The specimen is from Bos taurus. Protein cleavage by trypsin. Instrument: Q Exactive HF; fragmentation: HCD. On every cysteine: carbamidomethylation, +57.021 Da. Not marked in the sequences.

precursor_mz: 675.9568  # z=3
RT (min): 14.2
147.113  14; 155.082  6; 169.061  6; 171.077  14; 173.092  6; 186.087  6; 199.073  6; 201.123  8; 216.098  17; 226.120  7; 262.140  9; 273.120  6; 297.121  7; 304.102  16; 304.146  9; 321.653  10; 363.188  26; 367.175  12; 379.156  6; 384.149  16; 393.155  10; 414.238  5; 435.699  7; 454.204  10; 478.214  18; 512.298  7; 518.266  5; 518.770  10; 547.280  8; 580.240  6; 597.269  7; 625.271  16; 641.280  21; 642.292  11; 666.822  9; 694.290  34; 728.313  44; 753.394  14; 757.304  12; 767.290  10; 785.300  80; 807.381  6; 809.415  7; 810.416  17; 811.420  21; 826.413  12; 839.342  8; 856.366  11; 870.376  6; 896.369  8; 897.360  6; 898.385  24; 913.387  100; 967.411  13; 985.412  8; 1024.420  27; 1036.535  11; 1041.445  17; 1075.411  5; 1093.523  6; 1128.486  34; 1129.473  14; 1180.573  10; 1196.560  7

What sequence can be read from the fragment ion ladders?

Given a precursor m/z of 675.9568 and a charge of 3+, the neutral mass equals 2024.849 Da.

y ladder, read from the C-terminal end, beginning with water plus a proton (19.018):
y1 147.113: +128.095 = K
y2 262.140: +115.027 = D
y3 363.188: +101.048 = T
y4 478.214: +115.026 = D
y5 641.280: +163.066 = Y
y6 728.313: +87.033 = S
y7 856.366: +128.053 = Q
y8 913.387: +57.021 = G
y9 1041.445: +128.058 = Q
y10 1128.486: +87.041 = S
How far from the last y ion to MH+? 897.37 = unidentified residues

b ions, from the N-terminus, starting at a proton (1.007):
b2 173.092: +172.085 = a gap that could be A + T
b4 367.175: +194.083 = a gap that could be G + H
b5 454.204: +87.029 = S
b? 625.271: +171.067 = a gap that could be G + N
b? 785.300: +160.029 = C(+57.02)
b? 898.385: +113.085 = L/I
b? 985.412: +87.027 = S

These steps get as far as <gap 172.085><gap 194.083>S<gap 171.067>CLSQGQSYDTDK, leaving the gaps open. I and L are not distinguished.

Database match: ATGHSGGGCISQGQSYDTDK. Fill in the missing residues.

Gap 172.085 -> AT (172.085)
Gap 194.083 -> GH (194.080)
Gap 171.067 -> GGG (171.064)
Total: 2024.849 Da calculated, 2024.849 Da from the precursor.

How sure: firm
Explained peaks:
147.113: y1 +K
262.140: y2 +D
363.188: y3 +T
478.214: y4 +D
641.280: y5 +Y
728.313: y6 +S
856.366: y7 +Q
913.387: y8 +G
1041.445: y9 +Q
1128.486: y10 +S
173.092: b2 +AT
367.175: b4 +GH
454.204: b5 +S
625.271: b8 +GGG
785.300: b9 +C
393.155: b9++
898.385: b10 +I
985.412: b11 +S
839.342: y7-NH3
896.369: y8-NH3
1024.420: y9-NH3
155.082: b2-H2O
767.290: b9-H2O
384.149: b9-H2O++
967.411: b11-H2O
757.304: a9
186.087: internal QG
201.123: internal IS
216.098: internal SQ
273.120: internal SQG